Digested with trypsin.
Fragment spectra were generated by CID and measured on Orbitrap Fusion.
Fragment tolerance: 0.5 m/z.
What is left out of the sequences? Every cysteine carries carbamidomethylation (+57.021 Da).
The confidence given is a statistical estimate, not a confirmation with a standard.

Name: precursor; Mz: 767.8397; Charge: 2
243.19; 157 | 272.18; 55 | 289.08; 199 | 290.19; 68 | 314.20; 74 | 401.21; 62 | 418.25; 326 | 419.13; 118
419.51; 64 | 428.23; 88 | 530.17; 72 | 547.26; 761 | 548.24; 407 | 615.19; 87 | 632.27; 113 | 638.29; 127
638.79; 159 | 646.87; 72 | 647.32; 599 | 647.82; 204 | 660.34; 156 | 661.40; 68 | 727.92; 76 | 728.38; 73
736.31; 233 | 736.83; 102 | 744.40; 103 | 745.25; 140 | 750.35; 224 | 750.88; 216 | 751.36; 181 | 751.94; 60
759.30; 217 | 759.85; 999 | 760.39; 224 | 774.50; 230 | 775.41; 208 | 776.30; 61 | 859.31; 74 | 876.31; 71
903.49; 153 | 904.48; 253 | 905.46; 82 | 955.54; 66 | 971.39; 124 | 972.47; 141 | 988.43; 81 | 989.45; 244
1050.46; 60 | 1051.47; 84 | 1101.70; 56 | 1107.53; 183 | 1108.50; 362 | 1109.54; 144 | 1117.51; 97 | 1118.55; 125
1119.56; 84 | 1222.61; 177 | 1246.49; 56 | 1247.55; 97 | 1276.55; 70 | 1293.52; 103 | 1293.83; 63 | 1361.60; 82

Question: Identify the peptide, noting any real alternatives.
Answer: LEANGM(+15.99)ENIEENR 99%

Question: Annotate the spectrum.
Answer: y2 289.08; y3 418.25; y4 547.26; y5 660.34; y6 774.50; y7 903.49; y8 1050.46; y9 1107.53; y11²⁺ 646.87; b2 243.19; b3 314.20; b4 428.23; b6 632.27; b9 988.43; b10 1117.51; b11 1246.49; y2-NH3 272.18; y3-NH3 401.21; y4-NH3 530.17; b7-NH3 744.40; b9-NH3 971.39; y3 isotope 419.13; y5 isotope 661.40

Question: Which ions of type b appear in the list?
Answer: b2, b3, b4, b6, b9, b10 and b11.

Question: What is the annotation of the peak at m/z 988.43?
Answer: m/z 988.43 is assigned as b9, that is, the first 9 residues (LEANGMENI), charge 1+.

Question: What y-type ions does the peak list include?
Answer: y2, y3, y4, y5, y6, y7, y8, y9 and y11.

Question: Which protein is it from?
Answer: Fructose-bisphosphate aldolase (AB1Y20_009812, A0AB34K5M0), residues 75 to 87.